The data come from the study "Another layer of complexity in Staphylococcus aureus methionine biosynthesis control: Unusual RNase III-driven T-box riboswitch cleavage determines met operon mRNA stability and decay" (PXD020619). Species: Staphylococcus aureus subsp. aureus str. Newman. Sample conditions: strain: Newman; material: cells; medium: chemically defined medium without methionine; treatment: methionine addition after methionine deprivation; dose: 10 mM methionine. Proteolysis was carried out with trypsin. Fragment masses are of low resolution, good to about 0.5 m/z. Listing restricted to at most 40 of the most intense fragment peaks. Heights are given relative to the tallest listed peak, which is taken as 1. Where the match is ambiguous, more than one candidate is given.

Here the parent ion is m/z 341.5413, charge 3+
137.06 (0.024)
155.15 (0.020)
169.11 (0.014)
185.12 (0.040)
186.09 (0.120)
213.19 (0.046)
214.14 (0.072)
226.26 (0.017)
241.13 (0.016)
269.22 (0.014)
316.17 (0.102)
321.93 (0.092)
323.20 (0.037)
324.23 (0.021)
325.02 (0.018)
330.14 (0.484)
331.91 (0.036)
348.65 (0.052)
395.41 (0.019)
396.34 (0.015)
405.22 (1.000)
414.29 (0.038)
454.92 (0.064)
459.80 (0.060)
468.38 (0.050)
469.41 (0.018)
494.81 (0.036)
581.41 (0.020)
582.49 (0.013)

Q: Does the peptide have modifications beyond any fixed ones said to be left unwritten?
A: Yes, the peptide carries a heavy SILAC label on R6 and a heavy SILAC label on K8.

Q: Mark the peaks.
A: 405.22 is y6²⁺, 186.09 is a2, 214.14 is b2, 454.92 is y7²⁺, 348.65 is y5²⁺, 468.38 is y3, 137.06 is y1-H2O, 155.15 is y1, 469.41 is y3 13C

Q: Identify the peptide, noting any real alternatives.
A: NVLLDR(+10)FK(+8)
ID confidence: 0.98